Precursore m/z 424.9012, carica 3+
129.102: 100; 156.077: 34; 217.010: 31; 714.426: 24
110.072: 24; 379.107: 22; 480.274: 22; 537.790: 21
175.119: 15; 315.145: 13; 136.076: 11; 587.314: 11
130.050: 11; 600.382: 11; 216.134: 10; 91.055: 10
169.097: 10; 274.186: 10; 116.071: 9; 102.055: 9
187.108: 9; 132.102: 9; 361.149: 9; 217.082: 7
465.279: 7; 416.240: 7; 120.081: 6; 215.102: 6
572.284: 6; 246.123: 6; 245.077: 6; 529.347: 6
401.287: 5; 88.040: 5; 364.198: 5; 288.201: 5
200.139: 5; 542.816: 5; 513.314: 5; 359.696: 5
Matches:
1) VDESKNAQILR (99%)
Molecular formula: C53H93N17O19
Mass error: -1.2 ppm
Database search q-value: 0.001
Protein match: Uncharacterized protein (HERILL_LOCUS6157, A0A7R8YRS7)
Organism: Hermetia illucens
Observed mass: 1271.682 Da
Stretches of unproven order: S4-K5
Fragment assignments: {"175.119": "y1", "288.201": "y2", "401.287": "y3", "529.347": "y4", "600.382": "y5", "714.426": "y6", "465.279": "y8++", "587.314": "y10++", "215.102": "b2", "187.108": "a2", "88.040": "imm. D", "102.055": "imm. E"}

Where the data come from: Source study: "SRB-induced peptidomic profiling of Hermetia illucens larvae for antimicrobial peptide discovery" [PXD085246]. organism=Hermetia illucens. Sample details: material: whole larvae; time: fifth-instar larvae, 24 h after challenge; treatment: untreated control; extract: 8 M urea lysate, ultrafiltration filtrate (peptides). These peptides were analyzed without prior protease digestion. These are HCD spectra acquired on Q Exactive HF-X.